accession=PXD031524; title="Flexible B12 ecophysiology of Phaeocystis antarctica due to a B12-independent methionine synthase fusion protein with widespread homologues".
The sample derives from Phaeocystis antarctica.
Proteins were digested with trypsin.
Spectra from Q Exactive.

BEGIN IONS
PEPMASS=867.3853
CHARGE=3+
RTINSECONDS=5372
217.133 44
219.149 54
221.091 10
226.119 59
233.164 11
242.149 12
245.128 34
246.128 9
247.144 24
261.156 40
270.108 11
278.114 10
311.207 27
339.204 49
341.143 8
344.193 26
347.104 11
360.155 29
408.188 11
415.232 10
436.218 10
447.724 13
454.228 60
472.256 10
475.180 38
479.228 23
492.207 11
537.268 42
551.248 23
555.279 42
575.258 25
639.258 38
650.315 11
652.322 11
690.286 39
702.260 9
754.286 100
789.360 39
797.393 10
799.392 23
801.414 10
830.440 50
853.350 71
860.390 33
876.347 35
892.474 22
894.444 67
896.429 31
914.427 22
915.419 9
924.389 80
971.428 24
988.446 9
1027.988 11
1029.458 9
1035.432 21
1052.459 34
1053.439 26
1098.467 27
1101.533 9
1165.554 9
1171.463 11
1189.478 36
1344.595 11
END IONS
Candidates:
- FVPGAIDTPFDDC[+57.0215]LQAVDC[+57.0215]AM[+15.9949]NK (almost certain, 99%)
Precursor error: -2.0 ppm; Matched intensity: 58%; Bonds covered: 12 of 22; Source protein: DUF305 domain-containing protein (PANT1444_LOCUS1971, A0A7S0DZK3); Protein positions: 286-308; Species: Phaeocystis antarctica; Order not shown by the fragments: F1-V2, G4-A5, I6-T8, P9-L14, N22-K23
Peak identities: a2 (219.149), int. PGA (226.119), int. GAI (242.149), b2 (247.144), y2 (261.156), int. PGAI (339.204), b3 (344.193), int. DC[+57.0215]A (347.104), int. PFD (360.155), y3 (408.188), y4-CH4SO (415.232), int. PGAID (454.228), b5 (472.256), int. PFDD (475.180), y4 (479.228), int. PGAIDT (555.279), y5-CH4SO (575.258), y5 (639.258), y6-CH4SO (690.286), y6 (754.286), y7-CH4SO (789.360), b8 (801.414), y7 (853.350), y8-CH4SO (860.390), y8 (924.389), y9-CH4SO (988.446), y9-NH3 (1035.432), y9 (1052.459), y10-CH4SO (1101.533)